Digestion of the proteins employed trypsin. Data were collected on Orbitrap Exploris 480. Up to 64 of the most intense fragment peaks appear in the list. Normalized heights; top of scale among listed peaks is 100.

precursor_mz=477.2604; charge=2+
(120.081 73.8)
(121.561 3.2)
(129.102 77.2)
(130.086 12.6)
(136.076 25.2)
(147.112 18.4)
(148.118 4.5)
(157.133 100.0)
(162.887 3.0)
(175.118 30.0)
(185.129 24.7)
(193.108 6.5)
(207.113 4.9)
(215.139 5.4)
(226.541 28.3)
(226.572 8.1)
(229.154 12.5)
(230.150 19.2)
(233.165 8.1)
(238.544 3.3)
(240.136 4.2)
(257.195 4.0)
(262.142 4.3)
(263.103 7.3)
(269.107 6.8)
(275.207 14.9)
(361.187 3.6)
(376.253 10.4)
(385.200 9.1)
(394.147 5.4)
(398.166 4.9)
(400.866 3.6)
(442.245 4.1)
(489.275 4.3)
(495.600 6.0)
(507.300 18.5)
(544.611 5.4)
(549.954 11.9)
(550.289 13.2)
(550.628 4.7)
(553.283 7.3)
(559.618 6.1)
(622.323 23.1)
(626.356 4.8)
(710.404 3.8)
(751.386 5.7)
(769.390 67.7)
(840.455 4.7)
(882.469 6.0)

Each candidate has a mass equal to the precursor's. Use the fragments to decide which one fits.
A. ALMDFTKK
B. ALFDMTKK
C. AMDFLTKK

Candidate B. Matched b and y ions per candidate: 7 for A, 9 for B and 4 for C.

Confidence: near certain, 99%
Interpreted peaks: 120.081 immonium F, 129.102 y1-H2O, 130.086 y1-NH3, 147.112 y1, 157.133 a2, 185.129 b2, 230.150 internal TK, 257.195 y2-H2O, 263.103 internal FD, 275.207 y2, 361.187 internal MTK, 376.253 y3, 385.200 y6++, 507.300 y4, 622.323 y5, 751.386 y6-H2O, 769.390 y6, 882.469 y7